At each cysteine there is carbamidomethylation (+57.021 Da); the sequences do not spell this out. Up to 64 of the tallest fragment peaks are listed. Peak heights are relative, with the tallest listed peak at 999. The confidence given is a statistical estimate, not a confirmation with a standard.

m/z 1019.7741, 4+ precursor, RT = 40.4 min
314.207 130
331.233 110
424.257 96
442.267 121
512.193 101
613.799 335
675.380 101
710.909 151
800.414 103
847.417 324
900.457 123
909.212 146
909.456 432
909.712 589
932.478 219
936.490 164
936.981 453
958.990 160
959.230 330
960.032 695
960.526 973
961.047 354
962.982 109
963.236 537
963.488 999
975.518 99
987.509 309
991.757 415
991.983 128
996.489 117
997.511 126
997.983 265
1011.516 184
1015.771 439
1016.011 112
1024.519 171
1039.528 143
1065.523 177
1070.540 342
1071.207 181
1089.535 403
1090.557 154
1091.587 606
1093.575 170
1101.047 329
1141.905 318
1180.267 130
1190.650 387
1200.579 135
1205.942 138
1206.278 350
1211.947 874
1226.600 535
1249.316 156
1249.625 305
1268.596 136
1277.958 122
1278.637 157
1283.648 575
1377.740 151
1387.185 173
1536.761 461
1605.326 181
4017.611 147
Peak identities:
- y7, 847.417
- y9 +EI, 1089.535
- y10 +H, 1226.600
- y10^2, 613.799
- y16^2, 996.489
- y23^2, 1387.185
- y26^3 +GQL, 1024.519
- y29^3 +SQH, 1141.905
- y31^3 +PI, 1211.947
- y33^3 +SQ, 1283.648
- y33^4, 962.982
- b3 +LLS, 314.207
- b4 +Q, 442.267
- b4-H2O, 424.257
- y33^4 13C, 963.236
- y33^4 13C2, 963.488
First choice: LLSQPISQHGQLANFLQAHEHLSWLHEINSQELEK as its M+1 isotope 0.65; alternatively LLSQPISQHGQ[+0.9840]LANFLQAHEHLSWLHEINSQELEK 0.15
Precursor neutral mass: 4075.067 Da (M+1 peak)

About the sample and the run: Species: Homo sapiens. Experimental condition: run type: fraction series; strain: MHCC97H; material: cells; health: hepatocellular carcinoma; method: Q Exactive, data-dependent LC-MS/MS; fraction: fraction 17. Ions fragmented via HCD.